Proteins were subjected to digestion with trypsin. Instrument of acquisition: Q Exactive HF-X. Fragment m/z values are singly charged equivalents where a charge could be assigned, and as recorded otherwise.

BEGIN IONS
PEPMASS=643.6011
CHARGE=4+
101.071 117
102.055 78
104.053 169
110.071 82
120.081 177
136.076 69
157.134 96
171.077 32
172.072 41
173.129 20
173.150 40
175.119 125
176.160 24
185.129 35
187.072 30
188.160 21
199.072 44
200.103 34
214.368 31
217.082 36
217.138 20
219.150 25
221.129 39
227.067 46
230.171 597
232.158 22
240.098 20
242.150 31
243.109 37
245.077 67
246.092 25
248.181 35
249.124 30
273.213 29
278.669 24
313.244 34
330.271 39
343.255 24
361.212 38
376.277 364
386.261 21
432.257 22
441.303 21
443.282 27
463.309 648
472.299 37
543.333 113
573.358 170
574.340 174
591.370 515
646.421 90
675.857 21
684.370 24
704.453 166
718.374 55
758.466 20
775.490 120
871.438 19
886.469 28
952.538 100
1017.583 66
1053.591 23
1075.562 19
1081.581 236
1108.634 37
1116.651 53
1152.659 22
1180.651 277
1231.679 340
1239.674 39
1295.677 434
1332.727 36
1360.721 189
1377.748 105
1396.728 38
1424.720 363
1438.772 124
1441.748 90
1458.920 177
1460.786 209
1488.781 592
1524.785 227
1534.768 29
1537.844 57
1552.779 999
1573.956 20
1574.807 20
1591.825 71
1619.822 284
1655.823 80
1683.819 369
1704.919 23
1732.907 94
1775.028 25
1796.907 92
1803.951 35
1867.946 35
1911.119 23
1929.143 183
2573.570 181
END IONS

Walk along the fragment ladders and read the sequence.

The precursor's neutral mass is 2570.375 Da, given m/z 643.6011 and charge 4+.

Beginning at water plus a proton (19.018), read the y ions from the C-terminus:
y1 376.277: +357.259 = K(+229.16)
y2 463.309: +87.032 = S
y3 591.370: +128.061 = Q
y4 704.453: +113.083 = L/I
y5 775.490: +71.037 = A
Taking the last y ion from MH+ leaves 1795.89 = a gap, left open

b series, reading in from the N-terminus, initial value a proton (1.007):
b1 361.212: +360.205 = M with the terminal +229.16
b? 952.538: +591.326 = a gap, left open
b? 1081.581: +129.043 = E
b? 1180.651: +99.070 = V
b? 1295.677: +115.026 = D
b? 1424.720: +129.043 = E
b? 1552.779: +128.059 = Q
b? 1683.819: +131.040 = M
b? 1796.907: +113.088 = L/I
b? 1867.946: +71.039 = A

These singly charged ions give only part of the sequence: (+229.16)-M(591.326 Da)EVDEQMLALQSK(+229.16). L stands for leucine or isoleucine, which have the same mass.

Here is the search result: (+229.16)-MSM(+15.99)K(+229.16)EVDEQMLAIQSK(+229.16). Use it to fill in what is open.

591.326 Da is SM(+15.99)K(+229.16), whose residues add up to 591.325.
Peptide mass: 2570.373 Da (calculated).

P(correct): 0.98
Fragment assignments: imm. Q 101.071; imm. E 102.055; imm. M 104.053; int(LA-CO) 157.134; int(LA) 185.129; int(DE-CO) 217.082; int(DE-H2O) 227.067; intact tag 230.171; y2++ 232.158; int(IQ) 242.150; int(DE) 245.077; b1 361.212; y1 376.277; y2 463.309; y3-H2O 573.358; y8++ 574.340; y3 591.370; y4 704.453; y5-NH3 758.466; y5 775.490; b4 952.538; b5-CH4SO 1017.583; a5 1053.591; b5 1081.581; b6-CH4SO 1116.651; a6 1152.659; b6 1180.651; b7-CH4SO 1231.679; b7 1295.677; b8-CH4SO 1360.721; a8 1396.728; b8 1424.720; b9-CH4SO 1488.781; a9 1524.785; b9-H2O 1534.768; b9 1552.779; b10-CH4SO 1619.822; a10 1655.823; b10 1683.819; b11-CH4SO 1732.907; b11 1796.907; b12-CH4SO 1803.951; b12 1867.946